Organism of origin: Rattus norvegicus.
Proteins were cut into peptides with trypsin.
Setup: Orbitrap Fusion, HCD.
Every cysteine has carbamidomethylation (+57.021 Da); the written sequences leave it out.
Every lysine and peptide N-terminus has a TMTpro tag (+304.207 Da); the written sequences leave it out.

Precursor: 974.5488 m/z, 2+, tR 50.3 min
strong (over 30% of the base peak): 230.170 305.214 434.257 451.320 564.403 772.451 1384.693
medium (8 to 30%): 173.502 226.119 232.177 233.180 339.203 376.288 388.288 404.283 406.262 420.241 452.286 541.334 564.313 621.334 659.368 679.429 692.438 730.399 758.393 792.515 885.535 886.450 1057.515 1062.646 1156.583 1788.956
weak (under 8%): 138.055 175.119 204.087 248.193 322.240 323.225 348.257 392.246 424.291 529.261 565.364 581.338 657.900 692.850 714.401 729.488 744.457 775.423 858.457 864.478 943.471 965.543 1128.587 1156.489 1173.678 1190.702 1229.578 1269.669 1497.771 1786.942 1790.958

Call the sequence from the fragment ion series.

Charge 2+ and m/z 974.5488 put the neutral mass of the precursor at 1947.083 Da.

y series, read from the C-terminus, beginning at water plus a proton (19.018):
y1 451.320: +432.302 = K(+304.21)
y2 564.403: +113.083 = L/I
y3 679.429: +115.026 = D
y4 792.515: +113.086 = L/I
y 1062.646: +270.131 = a gap consistent with N + R
y 1190.702: +128.056 = Q
From the final y ion to the whole peptide (MH+): 757.39 = a gap, not read here

The b ions, taken from the N-terminus, build up from a proton (1.007):
b1 404.283: +403.276 = V with the terminal +304.21
b2 564.313: +160.030 = C(+57.02)
b3 621.334: +57.021 = G
b4 758.393: +137.059 = H
b5 886.450: +128.057 = Q
b6 943.471: +57.021 = G
b7 1057.515: +114.044 = N
b8 1156.583: +99.068 = V
b9 1269.669: +113.086 = L/I
b10 1384.693: +115.024 = D
b11 1497.771: +113.078 = L/I
Gap from the last b ion to MH+ - H2O: 432.31 = K(+304.21)

The sequence assigned to this spectrum is VCGHQGNVLDIK, and its computed mass is 1947.086 Da. The ladders do not distinguish L from I.

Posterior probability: 99%
Fragment assignments: tag ion (305.214); a1 (376.288); b1 (404.283); y1 (451.320); b7(2+) (529.261); b2 (564.313); y2 (564.403); b3 (621.334); y3 (679.429); b10(2+) (692.850); a4 (730.399); b4 (758.393); y4 (792.515); a5 (858.457); b5 (886.450); b6 (943.471); precursor-H2O(2+) (965.543); b7 (1057.515); y7 (1062.646); a8 (1128.587); b8 (1156.583); y8-NH3 (1173.678); y8 (1190.702); b9 (1269.669); b10 (1384.693); b11 (1497.771)